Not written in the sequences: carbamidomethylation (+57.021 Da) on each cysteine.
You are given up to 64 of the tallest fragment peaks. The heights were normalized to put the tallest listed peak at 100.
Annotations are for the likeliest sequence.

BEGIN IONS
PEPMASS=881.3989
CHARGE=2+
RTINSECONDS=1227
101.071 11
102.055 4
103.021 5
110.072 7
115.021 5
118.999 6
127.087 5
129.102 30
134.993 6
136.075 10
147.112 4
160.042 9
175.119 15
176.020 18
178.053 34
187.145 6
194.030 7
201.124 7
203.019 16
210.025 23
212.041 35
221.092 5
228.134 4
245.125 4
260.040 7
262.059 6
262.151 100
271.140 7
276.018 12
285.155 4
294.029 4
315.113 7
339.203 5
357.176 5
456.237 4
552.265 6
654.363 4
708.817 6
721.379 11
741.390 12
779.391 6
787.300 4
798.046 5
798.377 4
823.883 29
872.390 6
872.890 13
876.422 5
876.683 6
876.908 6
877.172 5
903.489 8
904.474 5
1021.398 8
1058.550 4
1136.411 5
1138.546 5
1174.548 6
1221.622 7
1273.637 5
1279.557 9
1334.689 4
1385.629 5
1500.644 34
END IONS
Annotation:
175.119 → y1
262.151 → y2
787.300 → y6
1021.398 → y8
823.883 → y13++
357.176 → b3
741.390 → b6
1138.546 → b9
1385.629 → b11
1500.644 → b12
245.125 → y2-NH3
201.124 → a2
872.390 → precursor-H2O++
872.890 → precursor-NH3++
101.071 → Q immonium
136.075 → Y immonium
Candidate: DLQLRDYAYSCDSR
Posterior probability: 0.99
Modifications: only the fixed ones
Formula: C73H112N22O27S
Calculated mass: 1760.7788 Da
Explained intensity: 40%
Cleavages seen: 8 of 13
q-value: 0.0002
Taxon: Mus musculus
Residues the ladder does not order: L2-Q3, L4-D6, Y7-A8, S10-C11

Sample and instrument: Species: Mus musculus. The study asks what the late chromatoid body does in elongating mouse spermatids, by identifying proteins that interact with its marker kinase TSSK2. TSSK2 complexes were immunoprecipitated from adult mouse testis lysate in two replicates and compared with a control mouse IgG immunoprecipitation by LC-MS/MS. Conditions of this sample: strain: C57BL/6; material: testis lysate; treatment: anti-TSSK2 immunoprecipitation; extract: co-immunoprecipitation on Protein G beads. Proteins were digested with trypsin. MS2 spectra: HCD, acquired on Q Exactive HF.